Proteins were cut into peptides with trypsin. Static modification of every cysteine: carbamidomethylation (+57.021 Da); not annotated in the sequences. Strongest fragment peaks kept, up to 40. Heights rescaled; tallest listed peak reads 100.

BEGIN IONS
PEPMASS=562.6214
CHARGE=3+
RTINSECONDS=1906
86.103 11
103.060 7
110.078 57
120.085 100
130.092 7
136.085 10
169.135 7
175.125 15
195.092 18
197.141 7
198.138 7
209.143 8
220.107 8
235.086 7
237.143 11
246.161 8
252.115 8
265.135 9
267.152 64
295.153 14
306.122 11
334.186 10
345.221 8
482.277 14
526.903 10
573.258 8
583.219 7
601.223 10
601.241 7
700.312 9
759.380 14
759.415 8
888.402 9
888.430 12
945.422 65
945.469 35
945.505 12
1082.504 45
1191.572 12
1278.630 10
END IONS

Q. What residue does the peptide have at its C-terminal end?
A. R = arginine.

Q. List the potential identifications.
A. FFLPVHGEYNHVAR - 99%

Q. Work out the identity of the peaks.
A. 120.085 a1+, 175.125 y1+, 246.161 y2+, 267.152 a2+, 295.153 b2+, 334.186 PVH internal, 345.221 y3+, 482.277 y4+, 759.380 y6+, 888.430 y7+, 945.469 y8+, 1082.504 y9+, 1278.630 y11+

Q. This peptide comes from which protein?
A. Ribonuclease J (rnj, P56185, Helicobacter pylori), residues 519 to 532.

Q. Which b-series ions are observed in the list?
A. b2.

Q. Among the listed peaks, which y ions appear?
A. y1, y2, y3, y4, y6, y7, y8, y9 and y11.

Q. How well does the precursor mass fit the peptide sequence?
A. Against the calculated m/z of 562.6231, the error is -3.0 ppm.